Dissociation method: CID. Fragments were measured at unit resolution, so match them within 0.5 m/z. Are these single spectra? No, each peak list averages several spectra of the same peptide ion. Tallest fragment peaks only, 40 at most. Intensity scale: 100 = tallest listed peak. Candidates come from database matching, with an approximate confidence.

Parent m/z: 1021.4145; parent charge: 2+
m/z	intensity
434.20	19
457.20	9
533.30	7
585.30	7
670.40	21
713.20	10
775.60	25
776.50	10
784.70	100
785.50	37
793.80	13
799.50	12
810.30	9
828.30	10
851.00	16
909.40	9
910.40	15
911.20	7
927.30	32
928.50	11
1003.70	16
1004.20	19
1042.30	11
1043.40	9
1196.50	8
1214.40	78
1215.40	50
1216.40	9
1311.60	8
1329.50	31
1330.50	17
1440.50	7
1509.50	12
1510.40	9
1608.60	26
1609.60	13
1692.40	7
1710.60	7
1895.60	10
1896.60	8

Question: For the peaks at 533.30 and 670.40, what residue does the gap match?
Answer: That is a gap of 137.10, so it matches histidine (H) (residue mass 137.06).

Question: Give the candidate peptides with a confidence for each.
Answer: {"Q[-17.0265]TEDQQDGDDQEHVTGEK": 0.99}

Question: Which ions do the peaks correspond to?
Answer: y4 434.20, b4 457.20, y5 533.30, b5 585.30, y6 670.40, b6 713.20, y14 2+ 793.80, y7 799.50, b7-H2O 810.30, b7 828.30, y15 2+ 851.00, y8-H2O 909.40, y8-NH3 910.40, y8 927.30, y9 1042.30, y11-H2O 1196.50, y11 1214.40, y11 isotope 1215.40, y12-H2O 1311.60, y12 1329.50, y12 isotope 1330.50, y13-NH3 1440.50, b13 1509.50, b13 isotope 1510.40, b14 1608.60, b14 isotope 1609.60, b15-NH3 1692.40, b17 1895.60, b17 isotope 1896.60

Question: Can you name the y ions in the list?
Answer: y4, y5, y6, y7, y8, y9, y11, y12, y14 and y15.

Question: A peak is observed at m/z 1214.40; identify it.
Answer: m/z 1214.40 = y11; the last 11 residues (GDDQEHVTGEK), charge 1+.